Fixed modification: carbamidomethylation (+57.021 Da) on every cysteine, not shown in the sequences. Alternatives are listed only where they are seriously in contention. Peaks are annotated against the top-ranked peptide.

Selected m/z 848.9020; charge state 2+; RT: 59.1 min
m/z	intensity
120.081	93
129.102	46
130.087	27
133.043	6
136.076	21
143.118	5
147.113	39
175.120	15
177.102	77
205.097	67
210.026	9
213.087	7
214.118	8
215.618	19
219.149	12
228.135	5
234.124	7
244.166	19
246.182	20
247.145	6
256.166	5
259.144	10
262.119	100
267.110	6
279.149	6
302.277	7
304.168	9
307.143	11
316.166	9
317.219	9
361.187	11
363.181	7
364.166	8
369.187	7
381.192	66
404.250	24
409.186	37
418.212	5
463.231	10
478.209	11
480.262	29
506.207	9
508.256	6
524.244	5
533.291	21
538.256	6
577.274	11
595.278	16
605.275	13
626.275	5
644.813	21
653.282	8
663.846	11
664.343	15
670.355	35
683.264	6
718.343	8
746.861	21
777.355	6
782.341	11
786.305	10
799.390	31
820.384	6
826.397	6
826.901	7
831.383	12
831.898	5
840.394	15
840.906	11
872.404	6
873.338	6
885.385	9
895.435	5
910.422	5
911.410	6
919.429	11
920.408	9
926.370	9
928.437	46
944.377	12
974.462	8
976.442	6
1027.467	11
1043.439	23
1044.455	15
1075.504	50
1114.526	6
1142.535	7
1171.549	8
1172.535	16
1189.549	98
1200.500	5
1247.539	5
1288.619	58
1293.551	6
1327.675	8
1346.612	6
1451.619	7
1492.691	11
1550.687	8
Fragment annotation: 147.113 is y1+, 246.182 is y2+, 317.219 is y3+, 404.250 is y4+, 533.291 is y5+, 670.355 is y6+, 799.390 is y7+, 928.437 is y8+, 1075.504 is y9+, 538.256 is y9++, 1189.549 is y10+, 595.278 is y10++, 1288.619 is y11+, 644.813 is y11++, 718.343 is y12++, 1492.691 is y13+, 746.861 is y13++, 820.384 is y14++, 205.097 is b2+, 262.119 is b3+, 409.186 is b4+, 508.256 is b5+, 1293.551 is b11+, 1451.619 is b13+, 1550.687 is b14+, 129.102 is y1-H2O+, 130.087 is y1-NH3+, 910.422 is y8-H2O+, 911.410 is y8-NH3+, 1171.549 is y10-H2O+, 1172.535 is y10-NH3+, 605.275 is b6-NH3+, 177.102 is a2+, 234.124 is a3+, 381.192 is a4+, 480.262 is a5+, 840.394 is precursor-NH3++, 214.118 is VN internal, 219.149 is FV-CO internal, 247.145 is FV internal, 267.110 is EH internal, 304.168 is GFV internal, 361.187 is FVN internal, 418.212 is GFVN internal, 120.081 is imm(F)
Best match: GFGFVNFEEHESAVK
Assignment confidence: high
Modified residues: none; Elemental formula: C78H109N19O24; Backbone bonds with an ion: 14 of 14; Source protein: Polyadenylate-binding protein (PABP, D8LTD5); Location: 274-288; Neutral mass: 1695.789 Da

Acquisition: The specimen is from Ectocarpus siliculosus. Sample conditions: strain: Ec32; material: histones from isolated nuclei; extract: acid-extracted histones, SDS-PAGE gel band, protease digest. Protease: trypsin. Instrument: Q Exactive HF-X; fragmentation: HCD.